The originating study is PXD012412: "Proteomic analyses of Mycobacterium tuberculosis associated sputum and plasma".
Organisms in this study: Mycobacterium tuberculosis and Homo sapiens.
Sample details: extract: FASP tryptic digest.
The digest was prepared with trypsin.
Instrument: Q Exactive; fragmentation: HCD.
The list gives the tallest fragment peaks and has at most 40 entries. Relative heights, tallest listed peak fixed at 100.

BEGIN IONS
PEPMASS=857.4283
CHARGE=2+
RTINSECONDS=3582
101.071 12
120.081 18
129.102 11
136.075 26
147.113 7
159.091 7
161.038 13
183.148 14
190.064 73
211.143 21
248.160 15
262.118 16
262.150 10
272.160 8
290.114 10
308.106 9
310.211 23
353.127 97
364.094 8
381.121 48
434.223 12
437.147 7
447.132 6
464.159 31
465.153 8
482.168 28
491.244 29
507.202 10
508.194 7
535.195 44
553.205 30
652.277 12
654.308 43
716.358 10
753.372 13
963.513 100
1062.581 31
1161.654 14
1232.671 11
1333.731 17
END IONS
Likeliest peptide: [Carbamidomethyl]-C[Carbamidomethyl]YTAVVPLVYGGETK
Probability: 60%
Peak identities: 129.102 y1-H2O, 136.075 Y immonium, 147.113 y1, 183.148 int PL-CO, 190.064 a1, 211.143 int PL, 248.160 y2, 272.160 int TAV, 310.211 int VPL, 353.127 a2, 381.121 b2, 434.223 y4, 464.159 b3-H2O, 482.168 b3, 491.244 y5, 535.195 b4-H2O, 553.205 b4, 652.277 b5, 654.308 y6, 753.372 y7, 963.513 y9, 1062.581 y10, 1161.654 y11, 1333.731 y13